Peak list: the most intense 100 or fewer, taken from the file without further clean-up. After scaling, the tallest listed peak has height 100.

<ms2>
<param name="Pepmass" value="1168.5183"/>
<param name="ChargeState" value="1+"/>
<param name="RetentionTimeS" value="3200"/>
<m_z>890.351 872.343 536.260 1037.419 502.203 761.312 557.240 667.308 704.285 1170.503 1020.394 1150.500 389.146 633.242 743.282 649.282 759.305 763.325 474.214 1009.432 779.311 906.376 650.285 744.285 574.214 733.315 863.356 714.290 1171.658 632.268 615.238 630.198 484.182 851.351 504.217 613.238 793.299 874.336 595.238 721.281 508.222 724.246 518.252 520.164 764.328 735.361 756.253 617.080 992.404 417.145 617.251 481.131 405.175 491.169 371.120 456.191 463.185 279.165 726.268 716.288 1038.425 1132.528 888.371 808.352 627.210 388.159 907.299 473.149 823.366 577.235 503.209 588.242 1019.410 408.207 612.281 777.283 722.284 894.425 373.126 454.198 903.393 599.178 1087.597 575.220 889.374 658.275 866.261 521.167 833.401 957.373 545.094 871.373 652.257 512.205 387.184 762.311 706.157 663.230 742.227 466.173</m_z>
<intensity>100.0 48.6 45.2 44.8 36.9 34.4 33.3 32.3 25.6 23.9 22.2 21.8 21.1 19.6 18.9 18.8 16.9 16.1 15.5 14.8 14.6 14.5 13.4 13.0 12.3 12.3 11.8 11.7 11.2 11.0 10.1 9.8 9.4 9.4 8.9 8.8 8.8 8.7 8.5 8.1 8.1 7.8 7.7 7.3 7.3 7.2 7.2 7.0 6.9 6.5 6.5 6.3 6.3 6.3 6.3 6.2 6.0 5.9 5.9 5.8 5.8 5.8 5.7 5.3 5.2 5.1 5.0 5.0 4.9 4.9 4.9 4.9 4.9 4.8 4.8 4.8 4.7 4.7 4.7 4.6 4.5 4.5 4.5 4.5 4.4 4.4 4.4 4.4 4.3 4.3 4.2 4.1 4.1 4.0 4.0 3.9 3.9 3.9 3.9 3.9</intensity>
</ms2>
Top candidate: GESDIMQEFL (very high)
Modified residues: none
Elemental formula: C50H77N11O19S
Calculated monoisotopic mass: 1167.5118 Da
Precursor mass error: -0.7 ppm
From protein: Sorting nexin-27 (SNX27, Q96L92)
Position in protein: 253-262
Organism: Homo sapiens
Neutral mass: 1167.511 Da
Residues whose order the peaks leave open: G1-I5
Matched peaks:
279.165 y2 +FL
408.207 y3 +E
536.260 y4 +Q
667.308 y5 +M
502.203 b5
633.242 b6 +M
761.312 b7 +Q
890.351 b8 +E
1037.419 b9 +F
518.252 y4-H2O
649.282 y5-H2O
484.182 b5-H2O
615.238 b6-H2O
743.282 b7-H2O
872.343 b8-H2O
1019.410 b9-H2O
1020.394 b9-NH3
474.214 a5
733.315 a7
1150.500 precursor-H2O
389.146 internal MQE
405.175 internal QEF
503.209 b5 isotope
650.285 y5-H2O isotope
744.285 b7-H2O isotope
762.311 b7 isotope
1038.425 b9 isotope

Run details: Material from Homo sapiens was analysed. Experimental condition: material: pleural effusion cells; clinical group: epithelioid malignant pleural mesothelioma; extract: HLA class I peptides (W6/32 immunoprecipitation). Data were acquired on peptides that had not been treated with a protease. Note that the instrument was Bruker Daltonics timsTOF series.